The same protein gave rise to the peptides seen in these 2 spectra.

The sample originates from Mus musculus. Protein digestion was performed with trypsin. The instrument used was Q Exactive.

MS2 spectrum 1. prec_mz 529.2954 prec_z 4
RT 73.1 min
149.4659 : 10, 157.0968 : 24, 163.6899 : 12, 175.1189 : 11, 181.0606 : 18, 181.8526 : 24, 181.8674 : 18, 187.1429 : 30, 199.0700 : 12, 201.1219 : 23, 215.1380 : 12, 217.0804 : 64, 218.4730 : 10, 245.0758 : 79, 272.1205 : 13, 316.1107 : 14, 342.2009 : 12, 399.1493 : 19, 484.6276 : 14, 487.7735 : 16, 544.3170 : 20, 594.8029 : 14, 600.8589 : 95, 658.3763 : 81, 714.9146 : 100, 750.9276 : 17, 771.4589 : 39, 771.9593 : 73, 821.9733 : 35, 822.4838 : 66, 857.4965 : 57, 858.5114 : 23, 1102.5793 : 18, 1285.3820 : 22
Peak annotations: b2 at 157.10 | y1 at 175.12 | internal TI-CO at 187.14 | internal TI at 215.14 | internal DE-CO at 217.08 | internal DE at 245.08 | b3 at 272.12 | internal DEA at 316.11 | internal IID at 342.20 | y8++ at 487.77 | y9++ at 544.32 | y10++ at 600.86 | y11++ at 658.38 | y12++ at 714.91 | y13++ at 771.46 | y14++ at 821.97 | y15++ at 857.50
Top hit: GVDEATIIDILTKRTNAQR (confidence 99%)

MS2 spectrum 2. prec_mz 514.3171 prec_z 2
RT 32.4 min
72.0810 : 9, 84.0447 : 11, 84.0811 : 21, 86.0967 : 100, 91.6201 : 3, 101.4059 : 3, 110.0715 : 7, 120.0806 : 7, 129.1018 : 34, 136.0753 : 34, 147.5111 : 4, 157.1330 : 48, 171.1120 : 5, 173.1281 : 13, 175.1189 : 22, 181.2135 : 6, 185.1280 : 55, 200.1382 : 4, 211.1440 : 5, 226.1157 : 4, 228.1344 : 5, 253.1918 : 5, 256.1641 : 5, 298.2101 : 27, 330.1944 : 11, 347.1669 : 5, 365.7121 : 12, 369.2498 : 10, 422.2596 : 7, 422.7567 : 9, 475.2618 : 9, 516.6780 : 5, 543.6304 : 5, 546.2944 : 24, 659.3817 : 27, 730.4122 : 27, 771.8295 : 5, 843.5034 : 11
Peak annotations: immonium K-NH3 at 84.08 | immonium L/I at 86.10 | a2 at 157.13 | y1 at 175.12 | b2 at 185.13 | internal AK at 200.14 | internal ALA at 256.16 | b3 at 298.21 | y6++ at 330.19 | y3 at 347.17 | y7++ at 365.71 | b4 at 369.25 | y8++ at 422.26 | y4 at 475.26 | y5 at 546.29 | y6 at 659.38 | y7 at 730.41 | y8 at 843.50
Top hit: ALLALAKGDR (confidence 99%)

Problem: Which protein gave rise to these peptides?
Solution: Annexin A1 (Anxa1, P10107).

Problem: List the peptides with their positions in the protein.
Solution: GVDEATIIDILTKRTNAQR (59-77), ALLALAKGDR (179-188).

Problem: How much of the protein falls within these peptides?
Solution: 29/346 residues (8%).